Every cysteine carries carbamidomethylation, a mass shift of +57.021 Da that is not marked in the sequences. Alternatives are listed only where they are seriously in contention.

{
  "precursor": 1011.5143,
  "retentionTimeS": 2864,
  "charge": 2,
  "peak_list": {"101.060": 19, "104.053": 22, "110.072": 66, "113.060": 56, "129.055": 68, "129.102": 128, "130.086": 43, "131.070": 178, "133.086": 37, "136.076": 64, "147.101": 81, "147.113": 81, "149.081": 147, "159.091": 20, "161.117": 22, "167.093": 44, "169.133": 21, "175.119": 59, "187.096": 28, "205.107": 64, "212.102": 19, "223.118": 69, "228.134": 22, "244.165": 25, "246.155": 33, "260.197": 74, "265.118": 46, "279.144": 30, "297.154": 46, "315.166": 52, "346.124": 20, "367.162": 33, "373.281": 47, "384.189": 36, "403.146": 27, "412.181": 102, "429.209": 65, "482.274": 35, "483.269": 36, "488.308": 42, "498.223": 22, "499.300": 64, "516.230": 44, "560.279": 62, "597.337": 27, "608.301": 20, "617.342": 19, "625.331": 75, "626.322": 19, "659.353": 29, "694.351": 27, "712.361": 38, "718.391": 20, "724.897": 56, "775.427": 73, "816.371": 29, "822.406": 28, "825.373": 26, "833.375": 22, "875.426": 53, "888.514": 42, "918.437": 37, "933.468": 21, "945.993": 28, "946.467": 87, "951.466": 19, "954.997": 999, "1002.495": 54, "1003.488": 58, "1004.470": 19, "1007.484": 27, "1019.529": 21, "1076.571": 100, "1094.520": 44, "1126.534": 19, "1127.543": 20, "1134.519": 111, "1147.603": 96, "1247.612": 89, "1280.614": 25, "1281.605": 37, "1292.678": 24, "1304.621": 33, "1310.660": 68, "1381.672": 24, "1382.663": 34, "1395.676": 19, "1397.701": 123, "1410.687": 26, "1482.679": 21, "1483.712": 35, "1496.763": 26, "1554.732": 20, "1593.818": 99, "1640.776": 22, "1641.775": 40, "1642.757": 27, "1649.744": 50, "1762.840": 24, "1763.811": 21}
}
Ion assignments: y1 +K 147.113, y2 +L 260.197, y3 +L 373.281, y4 +D 488.308, y5 +E 617.342, y6 +T 718.391, y7 +G 775.427, y8 +L 888.514, y9 +M 1019.529, y10 +G 1076.571, y11 +A 1147.603, y12 +Y 1310.660, y13 +S 1397.701, y14 +V 1496.763, y15 +P 1593.818, b3 +KGE 315.166, b4 +N 429.209, b6 +PV 625.331, b7 +S 712.361, b8 +Y 875.426, b9 +A 946.467, b10 +G 1003.488, b11 +M 1134.519, b12 +L 1247.612, b13 +G 1304.621, b16 +TED 1649.744, b16++ 825.373, b17 +L 1762.840, y1-H2O 129.102, y1-NH3 130.086, b3-H2O 297.154, b4-NH3 412.181, b6-NH3 608.301, b7-H2O 694.351, b16-H2O++ 816.371, a6 597.337, precursor-H2O++ 1002.495, internal TED 346.124, internal GTED 403.146, imm. M 104.053, imm. Y 136.076
Peptide: KGENPVSYAGMLGTEDLLK, almost certain, 99%
Mods: none
Formula: C88H144N22O30S
Mass error: +0.1 ppm
Explained intensity: 41%
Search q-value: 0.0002
Taxon: Homo sapiens
Measured neutral mass: 2021.014 Da

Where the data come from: Organism(s): Homo sapiens. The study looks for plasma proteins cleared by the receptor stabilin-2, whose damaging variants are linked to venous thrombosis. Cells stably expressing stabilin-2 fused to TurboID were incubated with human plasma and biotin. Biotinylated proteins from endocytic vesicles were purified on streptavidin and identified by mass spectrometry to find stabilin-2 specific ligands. Streptavidin bead pull-down of biotinylated proteins, on-bead DTT reduction, chloroacetamide alkylation, trypsin digestion, C18 desalting; nano-LC on 50 cm PepMap C18, 180 min gradient, Q Exactive HF data-dependent MS/MS. Recorded for this sample: material: cultured cells incubated with human plasma; treatment: human plasma and biotin (TurboID proximity labeling); extract: streptavidin pull-down of biotinylated proteins. Protease used: trypsin. The peptide ions were fragmented by HCD.